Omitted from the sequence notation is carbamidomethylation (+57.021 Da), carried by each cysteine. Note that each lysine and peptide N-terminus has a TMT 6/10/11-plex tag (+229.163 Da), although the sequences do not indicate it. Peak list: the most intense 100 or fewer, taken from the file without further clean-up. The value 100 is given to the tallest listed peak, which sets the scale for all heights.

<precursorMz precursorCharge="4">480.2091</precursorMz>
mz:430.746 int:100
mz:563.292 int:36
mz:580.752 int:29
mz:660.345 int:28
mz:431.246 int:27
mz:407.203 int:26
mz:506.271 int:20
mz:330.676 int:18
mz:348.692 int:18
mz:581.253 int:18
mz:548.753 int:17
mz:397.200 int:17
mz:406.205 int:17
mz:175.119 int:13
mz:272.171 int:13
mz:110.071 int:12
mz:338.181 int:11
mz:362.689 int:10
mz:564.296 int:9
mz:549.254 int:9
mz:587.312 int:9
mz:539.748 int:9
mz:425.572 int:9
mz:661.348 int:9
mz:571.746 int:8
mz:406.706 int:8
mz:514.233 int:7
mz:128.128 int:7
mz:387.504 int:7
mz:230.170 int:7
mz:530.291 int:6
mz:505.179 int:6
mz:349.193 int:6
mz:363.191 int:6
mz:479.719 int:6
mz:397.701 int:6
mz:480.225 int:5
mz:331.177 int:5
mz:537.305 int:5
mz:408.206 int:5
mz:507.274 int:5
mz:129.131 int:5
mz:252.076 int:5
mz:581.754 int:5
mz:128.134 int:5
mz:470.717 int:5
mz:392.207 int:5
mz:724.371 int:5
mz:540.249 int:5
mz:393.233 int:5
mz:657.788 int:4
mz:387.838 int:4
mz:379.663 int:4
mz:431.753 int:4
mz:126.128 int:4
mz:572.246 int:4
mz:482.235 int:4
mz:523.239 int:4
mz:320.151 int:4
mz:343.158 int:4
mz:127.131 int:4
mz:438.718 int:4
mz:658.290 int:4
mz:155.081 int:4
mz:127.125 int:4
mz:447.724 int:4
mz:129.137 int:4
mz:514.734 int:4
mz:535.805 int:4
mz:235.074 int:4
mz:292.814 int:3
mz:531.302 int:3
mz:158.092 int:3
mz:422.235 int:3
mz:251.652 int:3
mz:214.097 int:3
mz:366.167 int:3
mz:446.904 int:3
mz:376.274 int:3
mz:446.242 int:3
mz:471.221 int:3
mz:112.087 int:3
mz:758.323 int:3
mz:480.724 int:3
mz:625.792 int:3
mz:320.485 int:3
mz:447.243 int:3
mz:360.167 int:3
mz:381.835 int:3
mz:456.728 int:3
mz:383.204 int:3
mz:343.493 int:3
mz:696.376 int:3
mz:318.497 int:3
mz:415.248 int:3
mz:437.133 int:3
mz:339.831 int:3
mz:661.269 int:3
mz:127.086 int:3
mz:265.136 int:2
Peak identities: 175.119 y1, 338.181 y2, 505.179 y3, 661.269 y5, 758.323 y6, 379.663 y6++, 393.233 b1, 530.291 b2, 587.312 b3, 724.371 b4, 362.689 b4++, 406.205 b5++, 320.151 b6+++, 523.239 b7++, 580.752 b8++, 387.504 b8+++, 657.788 b10++, 158.092 y1-NH3, 407.203 y3-H3PO4, 506.271 y4-H3PO4, 563.292 y5-H3PO4, 660.345 y6-H3PO4, 330.676 y6-H3PO4++, 397.200 b5-H2O++, 470.717 b6-H2O++, 514.233 b7-H2O++, 571.746 b8-H2O++, 696.376 a4, 127.086 internal-PG-CO, 155.081 internal-PG, 235.074 internal-SM[+15.9949], 437.133 internal-SM[+15.9949]SD, 110.071 immonium H, 112.087 immonium R-NH3, 230.170 cleaved tag, 126.128 tag reporter, 127.125 tag reporter, 127.131 tag reporter, 128.128 tag reporter, 128.134 tag reporter, 129.131 tag reporter, 129.137 tag reporter, 320.485 b6+++ iso1, 331.177 y6-H3PO4++ iso1, 363.191 b4++ iso1, 387.838 b8+++ iso1, 397.701 b5-H2O++ iso1, 406.706 b5++ iso1, 408.206 y3-H3PO4 iso1, 471.221 b6-H2O++ iso1, 507.274 y4-H3PO4 iso1, 514.734 b7-H2O++ iso1, 564.296 y5-H3PO4 iso1, 572.246 b8-H2O++ iso1, 581.253 b8++ iso1, 581.754 b8++ iso2, 658.290 b10++ iso1, 661.348 y6-H3PO4 iso1
Top hit: YHGHSM[+15.9949]SDPGVS[+79.9663]YR [0.99]
Modified residues: oxidation on M6 and phosphorylation on S12; Monoisotopic mass: 1916.8080 Da; Precursor error: -0.3 ppm; Explained intensity: 59%; Cleavages seen: 13 of 13; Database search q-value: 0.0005; Precursor neutral mass: 1916.807 Da; Residues the ladder does not order: none

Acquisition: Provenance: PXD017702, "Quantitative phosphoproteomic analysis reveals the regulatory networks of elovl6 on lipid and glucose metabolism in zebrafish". The origin of the sample is Danio rerio. The sample: material: liver; extract: IMAC phosphopeptide enrichment; tmt mix: wild type and elovl6 knockout livers. Digestion enzyme: trypsin. Precursors were fragmented using HCD; instrument: Q Exactive Plus.